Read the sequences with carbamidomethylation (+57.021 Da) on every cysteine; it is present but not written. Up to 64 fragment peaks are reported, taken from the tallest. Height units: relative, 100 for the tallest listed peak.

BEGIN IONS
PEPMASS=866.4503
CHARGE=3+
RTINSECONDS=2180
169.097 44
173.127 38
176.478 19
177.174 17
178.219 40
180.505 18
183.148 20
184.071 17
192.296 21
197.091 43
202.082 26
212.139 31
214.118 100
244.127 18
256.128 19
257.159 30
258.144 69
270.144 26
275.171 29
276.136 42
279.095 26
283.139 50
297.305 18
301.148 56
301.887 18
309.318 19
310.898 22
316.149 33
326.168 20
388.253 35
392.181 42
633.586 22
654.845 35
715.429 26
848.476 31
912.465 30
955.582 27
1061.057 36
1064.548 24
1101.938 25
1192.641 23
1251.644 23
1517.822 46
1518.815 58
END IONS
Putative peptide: VNSIDYLM[Oxidation]KPIDKSELEFALQK
Estimated confidence: probable, 90%
Not ruled out: nothing close
Modifications: oxidation on M8; Chemical formula: C117H189N27O37S; Calculated mass: 2596.3458 Da; Error: -6.5 ppm; Explained intensity: 49%; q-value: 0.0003; Species: Flavobacterium johnsoniae
Interpreted peaks:
ion	m/z
b2-17	197.091
b2	214.118
y2-18	257.159
y2-17	258.144
y2	275.171
b3-18	283.139
b3	301.148
internal SID	316.149
internal PID	326.168
y3	388.253
internal IDY	392.181
y7	848.476
y9	1064.548
y10	1192.641
y13	1517.822
y13 isotope	1518.815

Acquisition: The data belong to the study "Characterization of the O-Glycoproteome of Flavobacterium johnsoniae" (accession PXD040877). The biological source of the sample is Flavobacterium johnsoniae UW101. Sample conditions: strain: UW101; material: soluble fraction; extract: SDS-PAGE gel bands, trypsin digest. Protein digestion was performed with trypsin. Measured on Orbitrap Fusion Lumos.